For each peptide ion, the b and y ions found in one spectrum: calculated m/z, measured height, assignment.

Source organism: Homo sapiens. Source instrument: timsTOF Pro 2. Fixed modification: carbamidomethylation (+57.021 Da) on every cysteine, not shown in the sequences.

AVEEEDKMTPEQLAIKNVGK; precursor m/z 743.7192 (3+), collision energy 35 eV
(417.246, 6%) [y4]
(429.198, 52%) [b4]
(485.806, 60%) [y9++]
(517.229, 48%) [b9++]
(545.341, 61%) [y5]
(558.241, 78%) [b5]
(598.854, 64%) [y11++]
(649.377, 51%) [y12++]
(658.425, 14%) [y6]
(694.306, 55%) [b12++]
(729.462, 43%) [y7]
(801.362, 33%) [b7]
(836.459, 63%) [y15++]
(842.546, 45%) [y8]
(900.980, 69%) [y16++]
(932.403, 33%) [b8]
(965.501, 82%) [y17++]
(970.604, 25%) [y9]
(1013.512, 100%) [b18++]
(1030.022, 80%) [y18++]
(1033.451, 35%) [b9]
(1042.022, 55%) [b19++]
(1196.700, 34%) [y11]
(1259.546, 61%) [b11]
(1428.788, 22%) [y13]

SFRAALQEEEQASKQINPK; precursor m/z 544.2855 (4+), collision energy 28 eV
(452.238, 58%) [b8++]
(462.246, 12%) [b4]
(471.293, 35%) [y4]
(533.283, 69%) [b5]
(636.333, 15%) [y11++]
(645.310, 32%) [b11++]
(646.367, 100%) [b6]
(700.854, 53%) [y12++]
(764.884, 61%) [y13++]
(774.426, 66%) [b7]
(885.515, 42%) [y8]
(903.468, 42%) [b8]
(965.984, 64%) [b17++]

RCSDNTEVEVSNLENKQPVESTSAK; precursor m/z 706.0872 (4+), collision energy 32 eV
(404.171, 51%) [b3]
(519.198, 63%) [b4]
(594.815, 100%) [y11++]
(734.289, 42%) [b6]
(816.415, 75%) [y15++]
(818.425, 52%) [y8]
(863.331, 55%) [b7]
(865.950, 64%) [y16++]
(930.471, 62%) [y17++]
(946.484, 25%) [y9]
(962.400, 60%) [b8]

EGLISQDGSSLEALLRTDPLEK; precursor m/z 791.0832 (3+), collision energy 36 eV
(300.155, 100%) [b3]
(301.163, 49%) [y5++]
(413.239, 63%) [b4]
(486.292, 41%) [y4]
(500.271, 35%) [b5]
(601.319, 31%) [y5]
(628.330, 52%) [b6]
(642.862, 52%) [y11++]
(702.367, 5%) [y6]
(786.436, 34%) [y14++]
(800.378, 50%) [b8]
(814.946, 66%) [y15++]
(858.468, 8%) [y7]
(872.460, 87%) [y16++]
(885.965, 34%) [b17++]
(936.489, 83%) [y17++]
(943.479, 52%) [b18++]
(971.552, 45%) [y8]
(980.005, 92%) [y18++]
(1036.547, 92%) [y19++]
(1397.800, 29%) [y12]
(1484.832, 35%) [y13]

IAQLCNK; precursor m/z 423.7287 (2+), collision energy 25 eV
(261.156, 32%) [y2]
(313.187, 53%) [b3]
(421.186, 56%) [y3]
(426.271, 38%) [b4]
(534.270, 23%) [y4]
(586.302, 32%) [b5]
(662.329, 65%) [y5]
(733.366, 100%) [y6]

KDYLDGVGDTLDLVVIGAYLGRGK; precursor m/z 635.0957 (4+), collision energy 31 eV
(244.129, 33%) [b2]
(346.666, 100%) [b6++]
(347.206, 78%) [y6++]
(396.200, 71%) [b7++]
(417.257, 66%) [y4]
(467.777, 63%) [y9++]
(517.311, 72%) [y10++]
(520.277, 53%) [b4]
(530.341, 62%) [y5]
(532.748, 63%) [b10++]
(566.846, 84%) [y11++]
(623.388, 73%) [y12++]
(635.304, 93%) [b5]
(680.901, 73%) [y13++]
(692.325, 48%) [b6]
(693.404, 37%) [y6]
(737.443, 65%) [y14++]
(764.441, 49%) [y7]
(787.967, 62%) [y15++]
(791.393, 43%) [b7]
(802.414, 57%) [b15++]
(821.463, 55%) [y8]
(845.480, 54%) [y16++]
(848.415, 38%) [b8]
(873.991, 45%) [y17++]
(934.547, 89%) [y9]
(963.442, 45%) [b9]
(1033.615, 31%) [y10]
(1064.490, 7%) [b10]
(1132.684, 49%) [y11]
(1245.768, 39%) [y12]
(1292.600, 12%) [b12]
(1360.795, 32%) [y13]

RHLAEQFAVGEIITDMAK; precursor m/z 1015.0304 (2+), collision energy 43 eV
(349.190, 99%) [y3]
(607.331, 100%) [b5]
(735.390, 31%) [b6]
(791.433, 90%) [y7]
(882.458, 71%) [b7]
(1052.564, 20%) [b9]
(1238.628, 55%) [b11]
(1680.870, 36%) [b15]

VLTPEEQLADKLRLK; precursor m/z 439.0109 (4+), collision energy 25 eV
(478.816, 84%) [y8++]
(529.382, 77%) [y4]
(540.303, 60%) [b5]
(607.367, 100%) [y10++]
(657.477, 63%) [y5]
(671.888, 88%) [y11++]
(720.414, 69%) [y12++]
(772.504, 18%) [y6]
(843.541, 59%) [y7]
(1213.726, 55%) [y10]